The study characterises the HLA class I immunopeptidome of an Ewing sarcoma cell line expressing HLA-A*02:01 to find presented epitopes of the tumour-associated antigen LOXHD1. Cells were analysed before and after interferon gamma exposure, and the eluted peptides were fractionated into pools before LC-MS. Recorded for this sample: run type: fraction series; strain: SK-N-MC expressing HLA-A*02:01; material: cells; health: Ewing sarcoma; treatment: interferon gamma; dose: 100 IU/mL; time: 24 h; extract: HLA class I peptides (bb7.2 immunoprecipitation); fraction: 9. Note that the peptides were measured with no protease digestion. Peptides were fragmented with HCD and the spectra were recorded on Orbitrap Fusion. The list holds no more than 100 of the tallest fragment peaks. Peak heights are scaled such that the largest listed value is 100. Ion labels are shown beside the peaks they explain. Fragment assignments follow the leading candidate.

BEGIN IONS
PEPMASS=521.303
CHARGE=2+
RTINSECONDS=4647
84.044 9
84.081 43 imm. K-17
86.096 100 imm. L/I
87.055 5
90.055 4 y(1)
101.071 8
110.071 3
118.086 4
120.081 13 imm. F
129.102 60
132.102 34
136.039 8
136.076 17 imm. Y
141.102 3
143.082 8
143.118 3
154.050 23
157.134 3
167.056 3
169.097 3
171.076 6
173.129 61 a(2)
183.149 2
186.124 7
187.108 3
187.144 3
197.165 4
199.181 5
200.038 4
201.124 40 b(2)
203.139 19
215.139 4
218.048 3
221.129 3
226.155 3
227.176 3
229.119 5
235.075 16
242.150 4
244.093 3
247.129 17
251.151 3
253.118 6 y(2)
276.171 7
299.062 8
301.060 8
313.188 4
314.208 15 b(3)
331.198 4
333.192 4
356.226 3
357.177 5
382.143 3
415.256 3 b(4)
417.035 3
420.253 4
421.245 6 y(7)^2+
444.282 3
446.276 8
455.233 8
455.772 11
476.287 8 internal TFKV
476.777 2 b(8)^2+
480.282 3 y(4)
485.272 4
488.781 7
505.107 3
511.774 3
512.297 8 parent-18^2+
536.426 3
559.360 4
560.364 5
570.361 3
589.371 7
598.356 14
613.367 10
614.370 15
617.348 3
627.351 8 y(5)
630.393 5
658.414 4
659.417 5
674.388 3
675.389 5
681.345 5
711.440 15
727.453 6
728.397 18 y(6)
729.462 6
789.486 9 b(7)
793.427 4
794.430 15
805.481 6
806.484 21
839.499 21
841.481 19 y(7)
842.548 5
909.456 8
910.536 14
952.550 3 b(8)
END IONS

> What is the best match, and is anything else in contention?
SLLTFKVYA - 99%
Another precursor seems to contribute: SM(ox)FGKLIDL/2 at m/z 520.28, with y(1) 132.102, b(2) 235.075, y(2) 247.129, b(3) 382.143, y(6) 658.414, b(7) 793.427, y(7) 805.481